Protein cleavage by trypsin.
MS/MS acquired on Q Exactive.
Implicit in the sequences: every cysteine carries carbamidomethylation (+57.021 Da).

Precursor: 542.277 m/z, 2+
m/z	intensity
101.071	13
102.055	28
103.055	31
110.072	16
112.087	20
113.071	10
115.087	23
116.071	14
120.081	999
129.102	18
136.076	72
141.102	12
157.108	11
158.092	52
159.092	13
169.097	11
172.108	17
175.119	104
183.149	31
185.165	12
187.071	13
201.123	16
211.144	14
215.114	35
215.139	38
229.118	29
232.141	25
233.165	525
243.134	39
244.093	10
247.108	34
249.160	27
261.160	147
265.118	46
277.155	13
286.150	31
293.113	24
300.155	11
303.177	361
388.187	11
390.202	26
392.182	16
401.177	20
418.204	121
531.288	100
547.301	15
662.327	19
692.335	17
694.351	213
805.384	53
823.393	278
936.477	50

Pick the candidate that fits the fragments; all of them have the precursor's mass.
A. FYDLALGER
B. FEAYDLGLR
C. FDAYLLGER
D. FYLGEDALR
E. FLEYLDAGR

Option E: FLEYLDAGR.

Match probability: 0.99
Marked peaks: 175.12 y1 | 232.14 y2 | 303.18 y3 | 418.20 y4 | 531.29 y5 | 694.35 y6 | 823.39 y7 | 936.48 y8 | 261.16 b2 | 390.20 b3 | 157.11 y1-H2O | 158.09 y1-NH3 | 215.11 y2-NH3 | 286.15 y3-NH3 | 401.18 y4-NH3 | 805.38 y7-H2O | 233.17 a2 | 187.07 int. DA | 201.12 int. LD-CO | 215.14 int. LE-CO | 229.12 int. LD | 243.13 int. LE | 244.09 int. DAG | 249.16 int. YL-CO | 265.12 int. EY-CO | 277.16 int. YL | 293.11 int. EY | 300.16 int. LDA | 392.18 int. YLD | 102.06 immonium E | 112.09 immonium R-NH3 | 120.08 immonium F | 136.08 immonium Y